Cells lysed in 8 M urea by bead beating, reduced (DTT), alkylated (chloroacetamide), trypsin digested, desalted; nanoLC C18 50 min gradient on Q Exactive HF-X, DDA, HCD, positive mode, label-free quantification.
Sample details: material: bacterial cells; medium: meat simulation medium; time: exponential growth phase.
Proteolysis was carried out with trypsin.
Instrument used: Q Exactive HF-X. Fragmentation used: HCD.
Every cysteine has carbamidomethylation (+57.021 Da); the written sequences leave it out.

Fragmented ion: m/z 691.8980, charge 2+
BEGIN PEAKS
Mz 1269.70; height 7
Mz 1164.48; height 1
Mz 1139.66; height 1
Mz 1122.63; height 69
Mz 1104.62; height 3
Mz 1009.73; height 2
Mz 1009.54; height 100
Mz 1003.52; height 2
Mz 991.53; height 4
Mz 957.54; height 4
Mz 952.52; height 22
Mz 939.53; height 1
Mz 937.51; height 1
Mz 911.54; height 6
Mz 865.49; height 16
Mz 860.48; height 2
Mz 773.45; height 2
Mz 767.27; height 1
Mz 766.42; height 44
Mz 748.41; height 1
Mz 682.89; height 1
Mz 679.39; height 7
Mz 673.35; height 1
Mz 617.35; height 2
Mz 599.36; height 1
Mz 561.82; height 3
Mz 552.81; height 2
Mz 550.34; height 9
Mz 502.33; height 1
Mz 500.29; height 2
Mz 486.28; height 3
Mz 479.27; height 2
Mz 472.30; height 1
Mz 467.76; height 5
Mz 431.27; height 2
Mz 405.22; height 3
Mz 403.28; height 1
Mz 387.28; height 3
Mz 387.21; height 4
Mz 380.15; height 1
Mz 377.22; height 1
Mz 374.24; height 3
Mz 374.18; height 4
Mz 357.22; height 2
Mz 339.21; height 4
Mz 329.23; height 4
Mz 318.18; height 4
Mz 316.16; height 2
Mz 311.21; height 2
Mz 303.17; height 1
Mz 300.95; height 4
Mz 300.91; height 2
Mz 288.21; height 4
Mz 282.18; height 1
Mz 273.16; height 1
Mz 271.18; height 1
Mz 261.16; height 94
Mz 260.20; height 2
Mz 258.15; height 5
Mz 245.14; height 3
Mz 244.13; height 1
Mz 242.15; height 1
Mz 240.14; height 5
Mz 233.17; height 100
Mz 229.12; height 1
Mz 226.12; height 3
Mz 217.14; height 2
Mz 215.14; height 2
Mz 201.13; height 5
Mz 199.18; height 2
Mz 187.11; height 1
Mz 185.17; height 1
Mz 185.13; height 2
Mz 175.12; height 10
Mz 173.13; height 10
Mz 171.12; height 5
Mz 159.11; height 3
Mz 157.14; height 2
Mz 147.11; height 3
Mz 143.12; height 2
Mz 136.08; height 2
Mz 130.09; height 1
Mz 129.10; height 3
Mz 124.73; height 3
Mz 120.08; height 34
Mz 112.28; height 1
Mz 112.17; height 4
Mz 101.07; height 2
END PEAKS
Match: IFIGSVSEYVIR
P(correct): 0.99
Modified residues: none | Molecular formula: C65H103N15O18 | Calculated monoisotopic mass: 1381.7606 Da | Share of listed intensity explained: 84% | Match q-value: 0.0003 | Precursor neutral mass: 1381.781 Da
Marked peaks: 120.08 [immonium F], 136.08 [immonium Y], 143.12 [IG-28 internal], 159.11 [SV-28 internal], 171.12 [IG internal], 175.12 [y1], 187.11 [SV internal], 226.12 [GSV-18 internal], 233.17 [a2], 240.14 [IGS-18 internal], 244.13 [GSV internal], 258.15 [IGS internal], 261.16 [b2], 271.18 [y2-17], 288.21 [y2], 316.16 [VSE internal], 318.18 [FIG internal], 357.22 [IGSV internal], 374.24 [b3], 380.15 [SEY internal], 387.28 [y3], 403.28 [a4], 405.22 [FIGS internal], 431.27 [b4], 467.76 [y8-18(2+)], 500.29 [b5-18], 550.34 [y4], 552.81 [y10-18(2+)], 561.82 [y10(2+)], 599.36 [b6-18], 679.39 [y5], 682.89 [precursor-18(2+)], 748.41 [y6-18], 766.42 [y6], 865.49 [y7], 952.52 [y8], 991.53 [y9-18], 1009.54 [y9], 1104.62 [y10-18], 1122.63 [y10], 1269.70 [y11]